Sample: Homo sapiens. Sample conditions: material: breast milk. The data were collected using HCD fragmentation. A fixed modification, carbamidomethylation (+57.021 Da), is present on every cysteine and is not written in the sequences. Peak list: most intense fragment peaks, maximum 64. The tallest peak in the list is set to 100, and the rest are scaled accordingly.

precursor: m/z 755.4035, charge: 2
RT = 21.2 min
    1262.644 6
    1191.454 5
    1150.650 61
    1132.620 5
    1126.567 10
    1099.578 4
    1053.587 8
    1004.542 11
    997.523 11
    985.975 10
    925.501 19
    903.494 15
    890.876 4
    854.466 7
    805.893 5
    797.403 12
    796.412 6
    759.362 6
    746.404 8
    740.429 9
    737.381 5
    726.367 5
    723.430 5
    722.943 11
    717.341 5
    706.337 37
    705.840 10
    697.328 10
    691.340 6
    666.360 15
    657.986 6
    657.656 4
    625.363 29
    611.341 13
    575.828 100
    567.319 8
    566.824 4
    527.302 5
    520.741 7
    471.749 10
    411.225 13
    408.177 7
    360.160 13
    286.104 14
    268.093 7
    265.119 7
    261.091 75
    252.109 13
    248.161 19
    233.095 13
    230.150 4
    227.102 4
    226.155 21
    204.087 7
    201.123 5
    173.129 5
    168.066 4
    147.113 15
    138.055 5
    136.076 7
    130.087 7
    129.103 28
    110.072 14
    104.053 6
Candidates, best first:
#1 MEVPKAKDTVYTK | 99%
Calculated monoisotopic mass: 1508.7909 Da
Bond coverage: 10 of 12
Protein: Beta-casein (CSN2, P05814)
Position in protein: 99-111
Organism: Homo sapiens
Order taken from the database: M1-E2, T9-V10
Peak identities: 147.11 [y1] | 248.16 [y2] | 411.23 [y3] | 611.34 [y5] | 726.37 [y6] | 854.47 [y7] | 925.50 [y8] | 1053.59 [y9] | 527.30 [y9(2+)] | 1150.65 [y10] | 575.83 [y10(2+)] | 625.36 [y11(2+)] | 261.09 [b2] | 360.16 [b3] | 1099.58 [b10] | 1262.64 [b11] | 129.10 [y1-H2O] | 130.09 [y1-NH3] | 230.15 [y2-H2O] | 566.82 [y10-H2O(2+)] | 567.32 [y10-NH3(2+)] | 233.10 [a2] | 746.40 [precursor-H2O(2+)] | 173.13 [int. TV-CO] | 201.12 [int. TV] | 226.16 [int. PK] | 265.12 [int. YT] | 104.05 [imm(M)] | 136.08 [imm(Y)]